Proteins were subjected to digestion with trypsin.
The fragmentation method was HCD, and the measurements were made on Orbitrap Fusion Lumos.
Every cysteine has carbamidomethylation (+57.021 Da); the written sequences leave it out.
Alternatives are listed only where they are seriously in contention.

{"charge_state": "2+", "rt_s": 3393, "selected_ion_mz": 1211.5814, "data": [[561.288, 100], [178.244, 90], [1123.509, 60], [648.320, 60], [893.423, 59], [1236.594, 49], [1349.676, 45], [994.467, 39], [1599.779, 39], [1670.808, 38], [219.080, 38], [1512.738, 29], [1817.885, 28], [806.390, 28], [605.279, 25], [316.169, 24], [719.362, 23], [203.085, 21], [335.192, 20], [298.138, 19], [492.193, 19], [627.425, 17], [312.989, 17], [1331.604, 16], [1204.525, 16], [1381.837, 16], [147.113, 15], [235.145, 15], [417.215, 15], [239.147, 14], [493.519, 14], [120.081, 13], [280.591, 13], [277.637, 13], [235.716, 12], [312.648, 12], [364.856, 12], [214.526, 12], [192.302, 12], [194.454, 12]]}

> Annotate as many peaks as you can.
- y1, 147.113
- y3, 335.192
- y5, 561.288
- y6, 648.320
- y7, 719.362
- y8, 806.390
- y9, 893.423
- y10, 994.467
- y11, 1123.509
- y12, 1236.594
- y13, 1349.676
- y14, 1512.738
- y15, 1599.779
- y16, 1670.808
- y17, 1817.885
- b2, 203.085
- b3, 316.169
- b6, 605.279
- AM[Oxidation] internal, 219.080
- Imm-F, 120.081

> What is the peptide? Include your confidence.
MALAM[Oxidation]AFASYLLETSSASPESTK, near certain

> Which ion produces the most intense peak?
m/z 561.288, ion y5, the last 5 residues (PESTK), charge 1+.

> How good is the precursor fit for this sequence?
By calculation the m/z is 1211.5795, which means an error of +1.6 ppm.

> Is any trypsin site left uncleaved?
No site was missed.